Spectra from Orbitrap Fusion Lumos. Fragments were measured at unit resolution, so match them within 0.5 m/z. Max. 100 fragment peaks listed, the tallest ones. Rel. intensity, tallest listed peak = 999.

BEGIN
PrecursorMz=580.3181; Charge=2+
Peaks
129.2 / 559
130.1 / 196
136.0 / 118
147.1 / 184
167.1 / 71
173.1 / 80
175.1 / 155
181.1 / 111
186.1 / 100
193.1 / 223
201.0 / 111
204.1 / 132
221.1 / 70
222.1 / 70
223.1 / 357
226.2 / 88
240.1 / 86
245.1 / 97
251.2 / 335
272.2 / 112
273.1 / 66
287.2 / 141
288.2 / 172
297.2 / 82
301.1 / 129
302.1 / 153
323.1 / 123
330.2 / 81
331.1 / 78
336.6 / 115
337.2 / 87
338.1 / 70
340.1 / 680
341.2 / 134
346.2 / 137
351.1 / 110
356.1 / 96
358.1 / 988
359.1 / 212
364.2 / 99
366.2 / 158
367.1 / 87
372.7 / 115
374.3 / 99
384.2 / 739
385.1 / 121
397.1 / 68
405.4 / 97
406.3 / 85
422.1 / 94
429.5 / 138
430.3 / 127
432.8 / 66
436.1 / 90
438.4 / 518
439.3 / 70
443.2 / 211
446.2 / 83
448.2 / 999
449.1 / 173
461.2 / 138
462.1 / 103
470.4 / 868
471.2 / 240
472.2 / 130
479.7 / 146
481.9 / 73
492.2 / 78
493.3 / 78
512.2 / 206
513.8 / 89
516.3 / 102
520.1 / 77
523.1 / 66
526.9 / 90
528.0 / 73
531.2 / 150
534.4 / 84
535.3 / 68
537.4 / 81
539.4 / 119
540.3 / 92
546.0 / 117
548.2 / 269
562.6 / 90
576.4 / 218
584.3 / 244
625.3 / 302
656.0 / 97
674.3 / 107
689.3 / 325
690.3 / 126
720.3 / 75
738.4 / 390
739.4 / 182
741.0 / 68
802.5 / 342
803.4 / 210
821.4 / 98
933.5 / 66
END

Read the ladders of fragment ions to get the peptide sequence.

The precursor at m/z 580.3181, charge 2+, has a neutral mass of 1158.622 Da.

The y series goes from the C-terminus, and its starting value is water plus a proton (19.018):
y1 147.1: +128.1 = K/Q
y2 204.1: +57.0 = G
y3 351.1: +147.0 = a gap consistent with F, or M(+15.99)
y4 448.2: +97.1 = P
y5 576.4: +128.2 = K/Q
y6 689.3: +112.9 = L/I
y7 802.5: +113.2 = L/I
What is left from the last y ion to MH+: 357.1 = a stretch of undetermined residues

The b ions, taken from the N-terminus, build up from a proton (1.007):
b2 221.1: +220.1 = a mass that would fit G + Y
b3 358.1: +137.0 = H
b4 471.2: +113.1 = L/I
b5 584.3: +113.1 = L/I

Together the steps give (220.1 Da)HLL(K/Q)P(147.0 Da)G(K/Q), with each open stretch written as its mass. Read L as L or I.

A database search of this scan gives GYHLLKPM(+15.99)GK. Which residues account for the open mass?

GY accounts for the 220.1 gap (calc. 220.085).
M(+15.99) accounts for the 147.0 gap (calc. 147.035).
Whole peptide: calculated 1158.622 Da, measured 1158.622.

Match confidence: 0.99
Annotation: 136.0 = immonium Y, 147.1 = y1, 186.1 = y2-H2O, 193.1 = a2, 204.1 = y2, 221.1 = b2, 330.2 = a3, 340.1 = b3-H2O, 351.1 = y3, 358.1 = b3, 359.1 = b3 M+1, 443.2 = a4, 448.2 = y4, 449.1 = y4 M+1, 470.4 = y8²⁺, 471.2 = b4, 576.4 = y5, 584.3 = b5, 689.3 = y6, 690.3 = y6 M+1, 802.5 = y7, 803.4 = y7 M+1